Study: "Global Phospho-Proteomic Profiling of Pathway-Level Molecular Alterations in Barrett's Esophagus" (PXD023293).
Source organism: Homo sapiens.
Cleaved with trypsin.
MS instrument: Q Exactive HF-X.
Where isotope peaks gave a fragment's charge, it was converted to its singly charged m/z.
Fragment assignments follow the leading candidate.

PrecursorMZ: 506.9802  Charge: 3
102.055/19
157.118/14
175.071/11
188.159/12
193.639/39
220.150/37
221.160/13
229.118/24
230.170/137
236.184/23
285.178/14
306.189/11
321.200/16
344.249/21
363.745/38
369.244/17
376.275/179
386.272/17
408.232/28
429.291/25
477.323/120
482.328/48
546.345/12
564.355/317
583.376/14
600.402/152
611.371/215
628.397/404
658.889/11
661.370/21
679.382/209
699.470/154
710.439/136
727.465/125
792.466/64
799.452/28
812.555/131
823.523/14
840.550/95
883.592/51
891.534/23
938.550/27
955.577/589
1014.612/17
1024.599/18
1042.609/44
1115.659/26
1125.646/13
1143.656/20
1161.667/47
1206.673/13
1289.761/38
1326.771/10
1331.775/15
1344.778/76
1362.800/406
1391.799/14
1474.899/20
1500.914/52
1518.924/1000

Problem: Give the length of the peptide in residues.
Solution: 9 residues in total.

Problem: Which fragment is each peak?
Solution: y1 (376.275); y2 (477.323); y3 (564.355); y4 (679.382); y5 (792.466); y6 (891.534); b1 (386.272); b1²⁺ (193.639); b3 (628.397); b4 (727.465); b5 (840.550); b6 (955.577); b7 (1042.609); b8 (1143.656); y3-H2O (546.345); y4-H2O (661.370); y8-H2O (1115.659); b2-NH3 (482.328); b3-NH3 (611.371); b3-NH3²⁺ (306.189); b4-NH3 (710.439); b5-NH3 (823.523); b6-NH3 (938.550); b7-H2O (1024.599); b8-H2O (1125.646); a3 (600.402); a4 (699.470); a5 (812.555); a7 (1014.612); prec (1518.924); EV internal (229.118); immonium E (102.055); whole tag (230.170)

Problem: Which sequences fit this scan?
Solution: [TMT6plex]-RLEVLDSTK[TMT6plex] (near certain)

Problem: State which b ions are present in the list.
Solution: b1, b3, b4, b5, b6, b7 and b8.

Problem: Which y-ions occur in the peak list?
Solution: y1, y2, y3, y4, y5 and y6.